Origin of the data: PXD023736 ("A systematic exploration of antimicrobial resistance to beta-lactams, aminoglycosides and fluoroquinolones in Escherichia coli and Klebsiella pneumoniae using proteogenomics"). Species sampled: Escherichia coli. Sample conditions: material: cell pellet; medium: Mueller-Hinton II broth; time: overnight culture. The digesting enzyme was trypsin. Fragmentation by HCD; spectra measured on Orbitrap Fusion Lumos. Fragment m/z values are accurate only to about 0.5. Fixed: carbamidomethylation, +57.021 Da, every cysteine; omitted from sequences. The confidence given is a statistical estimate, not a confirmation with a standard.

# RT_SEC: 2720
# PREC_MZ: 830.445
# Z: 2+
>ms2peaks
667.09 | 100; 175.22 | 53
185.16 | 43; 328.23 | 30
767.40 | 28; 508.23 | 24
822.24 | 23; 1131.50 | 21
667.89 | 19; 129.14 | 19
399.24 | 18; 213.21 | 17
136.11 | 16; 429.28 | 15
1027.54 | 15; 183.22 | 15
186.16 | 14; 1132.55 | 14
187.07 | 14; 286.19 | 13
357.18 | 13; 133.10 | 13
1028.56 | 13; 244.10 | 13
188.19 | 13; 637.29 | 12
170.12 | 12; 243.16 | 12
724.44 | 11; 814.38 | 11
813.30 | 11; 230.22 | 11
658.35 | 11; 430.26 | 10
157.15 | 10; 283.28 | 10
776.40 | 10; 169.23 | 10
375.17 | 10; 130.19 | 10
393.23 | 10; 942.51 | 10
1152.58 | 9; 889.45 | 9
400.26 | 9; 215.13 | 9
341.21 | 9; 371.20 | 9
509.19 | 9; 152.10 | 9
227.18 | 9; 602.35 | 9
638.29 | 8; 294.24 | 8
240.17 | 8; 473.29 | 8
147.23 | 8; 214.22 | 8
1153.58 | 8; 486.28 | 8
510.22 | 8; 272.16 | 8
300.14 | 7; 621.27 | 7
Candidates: {"LVDAINQLREGFER": "fairly confident"}
Mods: none
Molecular formula: C72H118N22O23
Cleavages seen: 6 of 13
Stretches of unproven order: L1-V2, I5-R9, G11-E13
Peak labels: y1-H2O 157.15; y1 175.22; a2 185.16; b2 213.21; y2-H2O 286.19; a3 300.14; b3 328.23; a4 371.20; b4 399.24; y4 508.23; y4 iso1 509.19; y5 637.29; y11 2+ 667.09; y12 2+ 724.44; y6-NH3 776.40; y7-NH3 889.45; b10 1152.58; b10 iso1 1153.58